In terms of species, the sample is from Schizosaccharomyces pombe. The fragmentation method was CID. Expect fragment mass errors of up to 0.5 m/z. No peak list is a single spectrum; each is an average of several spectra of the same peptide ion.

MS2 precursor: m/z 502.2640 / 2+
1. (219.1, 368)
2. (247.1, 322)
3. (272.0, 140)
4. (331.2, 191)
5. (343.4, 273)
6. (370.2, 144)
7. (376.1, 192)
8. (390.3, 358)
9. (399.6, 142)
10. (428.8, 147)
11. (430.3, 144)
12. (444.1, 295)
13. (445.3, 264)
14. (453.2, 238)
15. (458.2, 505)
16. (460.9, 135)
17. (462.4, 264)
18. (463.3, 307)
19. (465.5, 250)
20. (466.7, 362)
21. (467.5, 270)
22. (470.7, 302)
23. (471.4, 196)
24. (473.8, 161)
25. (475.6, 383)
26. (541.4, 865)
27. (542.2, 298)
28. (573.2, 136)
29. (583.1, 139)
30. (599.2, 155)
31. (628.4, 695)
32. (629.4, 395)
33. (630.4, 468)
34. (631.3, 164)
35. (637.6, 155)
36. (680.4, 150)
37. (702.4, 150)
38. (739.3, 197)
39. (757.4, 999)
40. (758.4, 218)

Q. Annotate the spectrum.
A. 219.1 is a2 | 247.1 is b2 | 343.4 is y3 | 376.1 is b3 | 463.3 is b4 | 541.4 is y5 | 628.4 is y6 | 757.4 is y7

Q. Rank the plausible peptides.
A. VFESPTPAR 99%

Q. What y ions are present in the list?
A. y3, y5, y6 and y7.